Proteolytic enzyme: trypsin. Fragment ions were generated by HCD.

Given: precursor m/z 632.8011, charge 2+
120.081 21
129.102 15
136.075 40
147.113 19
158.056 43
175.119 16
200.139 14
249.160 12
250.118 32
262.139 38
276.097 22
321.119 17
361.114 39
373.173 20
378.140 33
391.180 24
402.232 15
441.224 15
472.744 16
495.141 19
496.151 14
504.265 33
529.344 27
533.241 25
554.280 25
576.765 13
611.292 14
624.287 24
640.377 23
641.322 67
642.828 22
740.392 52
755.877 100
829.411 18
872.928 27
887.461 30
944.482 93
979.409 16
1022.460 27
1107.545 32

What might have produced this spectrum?
[+43.0058]-NYGFVHIEDK
Match probability: 0.99

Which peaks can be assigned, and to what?
147.113 (y1 +K), 262.139 (y2 +D), 391.180 (y3 +E), 504.265 (y4 +I), 641.322 (y5 +H), 740.392 (y6 +V), 887.461 (y7 +F), 944.482 (y8 +G), 472.744 (y8²⁺), 1107.545 (y9 +Y), 554.280 (y9²⁺), 158.056 (b1 +[+43.0058]-N), 321.119 (b2 +Y), 378.140 (b3 +G), 129.102 (y1-H2O), 373.173 (y3-H2O), 361.114 (b3-NH3), 441.224 (internal-GFVH), 120.081 (immonium F), 136.075 (immonium Y)